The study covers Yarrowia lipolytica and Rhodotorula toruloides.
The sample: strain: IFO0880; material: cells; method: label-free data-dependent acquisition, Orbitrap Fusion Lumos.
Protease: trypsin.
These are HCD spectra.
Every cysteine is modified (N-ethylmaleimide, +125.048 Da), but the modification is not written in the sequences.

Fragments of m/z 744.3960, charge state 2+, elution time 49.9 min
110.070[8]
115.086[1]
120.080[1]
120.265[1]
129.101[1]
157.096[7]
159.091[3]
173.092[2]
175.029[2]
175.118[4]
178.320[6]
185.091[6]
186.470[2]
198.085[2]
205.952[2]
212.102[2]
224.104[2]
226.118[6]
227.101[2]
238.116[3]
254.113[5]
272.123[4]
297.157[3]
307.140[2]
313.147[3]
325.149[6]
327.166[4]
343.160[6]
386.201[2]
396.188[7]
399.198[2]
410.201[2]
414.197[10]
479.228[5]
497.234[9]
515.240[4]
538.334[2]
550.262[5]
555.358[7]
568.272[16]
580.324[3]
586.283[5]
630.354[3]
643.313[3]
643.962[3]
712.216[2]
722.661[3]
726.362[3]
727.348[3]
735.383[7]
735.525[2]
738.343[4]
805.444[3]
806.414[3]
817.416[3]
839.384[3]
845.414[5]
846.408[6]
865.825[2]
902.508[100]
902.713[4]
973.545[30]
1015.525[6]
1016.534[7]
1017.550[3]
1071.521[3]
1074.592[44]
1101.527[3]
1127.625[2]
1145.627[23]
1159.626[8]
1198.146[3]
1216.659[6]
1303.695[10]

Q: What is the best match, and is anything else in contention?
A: SPSAATAPSYPVALR (0.99)

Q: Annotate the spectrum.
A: 175.118 [y1], 555.358 [y5], 805.444 [y7], 902.508 [y8], 973.545 [y9], 1074.592 [y10], 1145.627 [y11], 1216.659 [y12], 1303.695 [y13], 185.091 [b2], 272.123 [b3], 343.160 [b4], 414.197 [b5], 515.240 [b6], 586.283 [b7], 538.334 [y5-NH3], 1127.625 [y11-H2O], 254.113 [b3-H2O], 325.149 [b4-H2O], 396.188 [b5-H2O], 497.234 [b6-H2O], 568.272 [b7-H2O], 157.096 [a2], 386.201 [a5], 735.383 [prec-H2O++], 173.092 [int(AT)], 327.166 [int(PSAA)]

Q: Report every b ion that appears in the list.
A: b2, b3, b4, b5, b6 and b7.

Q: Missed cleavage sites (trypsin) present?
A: Zero.

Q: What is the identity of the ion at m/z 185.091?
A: The ion b2 accounts for m/z 185.091: the first 2 residues (SP), charge 1+.

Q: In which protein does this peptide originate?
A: Shugoshin C-terminal domain-containing protein (AAT19DRAFT_15454, A0A2T0A7A7, Rhodotorula toruloides), residues 796 to 810 (not unique: other genes encoding it, 1).